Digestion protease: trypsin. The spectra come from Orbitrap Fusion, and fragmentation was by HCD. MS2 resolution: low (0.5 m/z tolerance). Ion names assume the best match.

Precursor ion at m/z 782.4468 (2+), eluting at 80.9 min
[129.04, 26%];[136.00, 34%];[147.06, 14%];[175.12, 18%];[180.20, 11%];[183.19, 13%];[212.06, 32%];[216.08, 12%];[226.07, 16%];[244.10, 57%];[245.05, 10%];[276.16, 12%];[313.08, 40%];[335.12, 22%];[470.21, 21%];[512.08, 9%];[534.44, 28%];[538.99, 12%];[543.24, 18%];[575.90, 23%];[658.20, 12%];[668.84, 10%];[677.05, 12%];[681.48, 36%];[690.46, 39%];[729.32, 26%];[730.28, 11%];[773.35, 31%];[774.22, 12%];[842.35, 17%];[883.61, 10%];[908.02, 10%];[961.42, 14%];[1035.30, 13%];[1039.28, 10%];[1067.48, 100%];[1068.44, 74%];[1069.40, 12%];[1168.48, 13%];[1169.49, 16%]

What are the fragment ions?
- 1067.48: y10
- 1068.44: y10+i
- 690.46: y13(2+)
- 681.48: y13-H2O(2+)
- 773.35: p-H2O(2+)
- 534.44: y10(2+)
- 729.32: y7
- 575.90: y11-H2O(2+)
- 175.12: y1
- 543.24: y5
- 842.35: y8
- 1168.48: y11
- 658.20: y6
- 730.28: y7+i

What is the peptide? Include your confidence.
IAPNTPQLADIIAAR (0.99)

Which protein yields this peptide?
Prealbumin-like fold domain-containing protein (XELAEV_18047512mg, A0A974H1M4), residues 404 to 418 (not unique: other genes encoding it, 2).

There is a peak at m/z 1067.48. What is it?
mz=1067.48; ion=y10; description=the last 10 residues (PQLADIIAAR), charge 1+

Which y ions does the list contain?
y1, y5, y6, y7, y8, y10, y11 and y13.

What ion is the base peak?
Ion y10 is the peak at m/z 1067.48: the last 10 residues (PQLADIIAAR), charge 1+.